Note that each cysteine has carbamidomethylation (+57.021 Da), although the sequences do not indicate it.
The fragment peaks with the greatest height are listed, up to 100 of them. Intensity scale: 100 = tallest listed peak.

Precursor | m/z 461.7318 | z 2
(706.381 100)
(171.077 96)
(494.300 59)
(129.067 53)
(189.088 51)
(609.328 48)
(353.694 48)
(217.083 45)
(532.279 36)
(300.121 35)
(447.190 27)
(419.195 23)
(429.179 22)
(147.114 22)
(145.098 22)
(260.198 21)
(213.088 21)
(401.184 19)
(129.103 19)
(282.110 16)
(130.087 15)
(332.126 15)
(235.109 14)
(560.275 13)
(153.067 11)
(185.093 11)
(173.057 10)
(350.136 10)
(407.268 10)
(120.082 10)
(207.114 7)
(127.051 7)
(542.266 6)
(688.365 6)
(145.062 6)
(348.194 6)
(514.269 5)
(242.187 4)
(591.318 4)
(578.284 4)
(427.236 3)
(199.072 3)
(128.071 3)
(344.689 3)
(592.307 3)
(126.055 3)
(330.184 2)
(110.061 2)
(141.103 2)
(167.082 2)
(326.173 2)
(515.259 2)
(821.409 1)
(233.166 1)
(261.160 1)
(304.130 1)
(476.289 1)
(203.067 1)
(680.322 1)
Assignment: TDPDSFLK, near certain, 99%
Calculated monoisotopic mass: 921.4444 Da; Precursor error: +5.1 ppm; Matched intensity: 66%; Bond coverage: 7 of 7; Source protein: Glutathione hydrolase 7 (GGT7, Q9UJ14); Observed mass: 921.449 Da
Fragment ions: 147.11 y1, 260.20 y2, 407.27 y3, 494.30 y4, 609.33 y5, 706.38 y6, 353.69 y6²⁺, 821.41 y7, 217.08 b2, 129.10 y1-H2O, 130.09 y1-NH3, 242.19 y2-H2O, 476.29 y4-H2O, 591.32 y5-H2O, 592.31 y5-NH3, 688.37 y6-H2O, 344.69 y6-H2O²⁺, 199.07 b2-H2O, 189.09 a2, 185.09 int DP-CO, 203.07 int DS, 207.11 int SF-CO, 213.09 int DP, 233.17 int FL-CO, 235.11 int SF, 261.16 int FL, 282.11 int PDS-H2O, 300.12 int PDS, 330.18 int SFL-H2O, 332.13 int DSF-H2O, 348.19 int SFL, 350.14 int DSF, 447.19 int PDSF, 560.28 int PDSFL, 120.08 immonium F

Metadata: The sample is from Homo sapiens. Fragmentation mode: HCD.